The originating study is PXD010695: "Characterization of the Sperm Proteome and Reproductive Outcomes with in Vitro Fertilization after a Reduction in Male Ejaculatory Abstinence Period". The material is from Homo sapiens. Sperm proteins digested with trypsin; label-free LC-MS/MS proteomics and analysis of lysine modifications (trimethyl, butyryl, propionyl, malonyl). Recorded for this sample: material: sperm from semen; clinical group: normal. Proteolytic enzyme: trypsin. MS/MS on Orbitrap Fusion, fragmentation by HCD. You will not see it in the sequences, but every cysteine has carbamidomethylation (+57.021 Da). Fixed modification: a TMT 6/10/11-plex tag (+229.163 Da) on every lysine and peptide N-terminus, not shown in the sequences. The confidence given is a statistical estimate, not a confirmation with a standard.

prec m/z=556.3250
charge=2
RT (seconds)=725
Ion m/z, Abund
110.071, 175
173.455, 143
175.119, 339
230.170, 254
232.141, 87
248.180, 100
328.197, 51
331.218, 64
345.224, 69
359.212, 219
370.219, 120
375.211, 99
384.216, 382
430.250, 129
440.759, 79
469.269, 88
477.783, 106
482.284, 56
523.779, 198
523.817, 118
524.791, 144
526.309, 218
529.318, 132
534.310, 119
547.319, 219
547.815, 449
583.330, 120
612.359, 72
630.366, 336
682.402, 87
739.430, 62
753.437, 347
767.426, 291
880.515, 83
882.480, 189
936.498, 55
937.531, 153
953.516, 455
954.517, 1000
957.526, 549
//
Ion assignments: immonium H 110.071, y1 175.119, intact tag 230.170, y2 232.141, y3-17 328.197, a1 331.218, y3 345.224, b1 359.212, b5-18^2 375.211, b5^2 384.216, b2 430.250, b6^2 440.759, b7^2 469.269, y4 482.284, b3 529.318, p-18^2 547.319, p-17^2 547.815, y5 583.330, b4-18 612.359, b4 630.366, y6 682.402, a5 739.430, y7 753.437, b5 767.426, b6 880.515, b7 937.531
Call: EAVTHIGR (firm, 99%)
Mods: only the fixed ones
Elemental formula: C45[13C]4H83N14[15N]O14
Matched intensity: 56%
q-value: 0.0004
Observed mass: 1110.635 Da
Order taken from the database: none